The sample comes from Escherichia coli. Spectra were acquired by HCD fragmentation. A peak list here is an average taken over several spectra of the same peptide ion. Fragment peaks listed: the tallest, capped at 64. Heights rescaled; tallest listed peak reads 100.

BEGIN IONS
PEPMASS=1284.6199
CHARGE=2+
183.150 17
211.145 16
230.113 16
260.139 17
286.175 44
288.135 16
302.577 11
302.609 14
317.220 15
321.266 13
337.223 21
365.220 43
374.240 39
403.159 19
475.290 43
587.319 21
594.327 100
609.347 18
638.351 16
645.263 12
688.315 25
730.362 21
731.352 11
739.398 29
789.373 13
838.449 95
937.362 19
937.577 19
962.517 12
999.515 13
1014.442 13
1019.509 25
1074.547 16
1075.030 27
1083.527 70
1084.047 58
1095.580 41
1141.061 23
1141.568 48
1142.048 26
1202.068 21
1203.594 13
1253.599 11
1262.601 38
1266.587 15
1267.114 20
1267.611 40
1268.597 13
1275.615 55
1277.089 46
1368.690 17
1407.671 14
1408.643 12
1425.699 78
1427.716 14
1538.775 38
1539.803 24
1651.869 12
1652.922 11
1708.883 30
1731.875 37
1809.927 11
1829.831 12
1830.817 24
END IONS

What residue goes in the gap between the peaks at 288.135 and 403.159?
gap=115.024; residue=aspartate (D); residue mass=115.027

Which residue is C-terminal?
K (lysine).

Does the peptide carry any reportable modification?
None to report.

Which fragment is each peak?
{"317.22": "y3 +GLK", "374.24": "y4 +G", "475.29": "y5 +T", "638.35": "y6 +Y", "739.40": "y7 +T", "1095.58": "y10 +RAE", "1267.61": "y12 +GD", "1368.69": "y13 +T", "1425.70": "y14 +G", "1538.78": "y15 +I", "1651.87": "y16 +L", "1708.88": "y17 +G", "1809.93": "y18 +T", "962.52": "y19++ +N", "1019.51": "y20++ +N", "1083.53": "y21++ +Q", "1141.06": "y22++ +D", "288.14": "b2 +TW", "403.16": "b3 +D", "645.26": "b5 +QN", "1829.83": "b17", "1407.67": "y14-H2O", "1408.64": "y14-NH3", "1074.55": "y21-H2O++", "1075.03": "y21-NH3++", "260.14": "a2", "1275.62": "precursor-H2O++", "1084.05": "y21++ iso1", "1141.57": "y22++ iso1", "1268.60": "y12 iso1", "1539.80": "y15 iso1", "1830.82": "b17 iso1"}

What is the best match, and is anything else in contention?
TWDQNNTGLIGTGDRAETYTGGLK
Probability: 0.99
Other contenders: nothing close

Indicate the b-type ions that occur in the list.
b2, b3, b5 and b17.

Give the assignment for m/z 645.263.
What appears at m/z 645.263 is b5, namely the first 5 residues (TWDQN), charge 1+.

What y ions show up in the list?
y3, y4, y5, y6, y7, y10, y12, y13, y14, y15, y16, y17, y18, y19, y20, y21 and y22.